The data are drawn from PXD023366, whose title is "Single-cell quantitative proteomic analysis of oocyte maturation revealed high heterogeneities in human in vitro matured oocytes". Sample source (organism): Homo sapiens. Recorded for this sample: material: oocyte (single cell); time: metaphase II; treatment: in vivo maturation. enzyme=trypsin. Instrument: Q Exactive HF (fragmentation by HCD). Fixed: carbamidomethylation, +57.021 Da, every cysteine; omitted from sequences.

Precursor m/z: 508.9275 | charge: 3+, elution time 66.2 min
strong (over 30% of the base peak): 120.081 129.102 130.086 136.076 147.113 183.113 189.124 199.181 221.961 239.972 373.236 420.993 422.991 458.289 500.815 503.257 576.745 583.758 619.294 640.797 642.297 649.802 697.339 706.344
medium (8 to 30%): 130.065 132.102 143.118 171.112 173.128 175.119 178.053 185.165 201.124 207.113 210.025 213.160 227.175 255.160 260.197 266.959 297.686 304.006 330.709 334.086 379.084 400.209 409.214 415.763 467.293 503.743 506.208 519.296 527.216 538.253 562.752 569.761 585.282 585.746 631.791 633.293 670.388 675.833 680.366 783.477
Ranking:
1. LLESLISPDCVLK + a calcium ion in place of two protons (+37.947 Da) (site open) [0.90]
Protein match: NACHT, LRR and PYD domains-containing protein 11 (NLRP11, P59045); Location: 937-949; Neutral mass: 1523.761 Da
Peak labels: 129.102 -> y1-H2O; 130.086 -> y1-NH3; 147.113 -> y1; 199.181 -> a2; 227.175 -> b2; 260.197 -> y2; 519.296 -> y4; 585.282 -> y10++; 640.797 -> y11-H2O++; 649.802 -> y11++; 697.339 -> y12-H2O++; 706.344 -> y12++